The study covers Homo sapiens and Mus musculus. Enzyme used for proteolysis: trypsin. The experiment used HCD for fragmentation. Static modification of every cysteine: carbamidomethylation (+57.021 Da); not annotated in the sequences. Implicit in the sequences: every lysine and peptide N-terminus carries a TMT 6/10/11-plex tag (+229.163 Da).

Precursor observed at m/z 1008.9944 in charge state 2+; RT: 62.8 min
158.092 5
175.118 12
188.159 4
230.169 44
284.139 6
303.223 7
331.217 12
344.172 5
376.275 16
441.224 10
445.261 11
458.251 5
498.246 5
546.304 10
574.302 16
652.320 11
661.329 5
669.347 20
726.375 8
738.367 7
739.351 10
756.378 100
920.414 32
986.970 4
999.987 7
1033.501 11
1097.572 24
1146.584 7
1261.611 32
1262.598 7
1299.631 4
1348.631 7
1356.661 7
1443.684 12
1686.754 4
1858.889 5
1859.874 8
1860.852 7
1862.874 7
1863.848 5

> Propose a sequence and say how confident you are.
TNESGSDLLDSPGGPWR
Confidence: high

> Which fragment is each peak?
158.092 (y1-NH3) | 175.118 (y1) | 230.169 (whole tag) | 284.139 (int. PW) | 303.223 (a1) | 331.217 (b1) | 344.172 (y2-NH3) | 441.224 (y3-NH3) | 445.261 (b2) | 458.251 (y3) | 498.246 (y4-NH3) | 546.304 (a3) | 574.302 (b3) | 652.320 (y6-NH3) | 661.329 (b4) | 669.347 (y6) | 738.367 (y7-H2O) | 739.351 (y7-NH3) | 756.378 (y7) | 920.414 (b7) | 999.987 (precursor-H2O^2+) | 1033.501 (b8) | 1097.572 (y10) | 1146.584 (b9) | 1261.611 (b10) | 1299.631 (y12) | 1348.631 (b11) | 1356.661 (y13) | 1443.684 (y14) | 1686.754 (y16)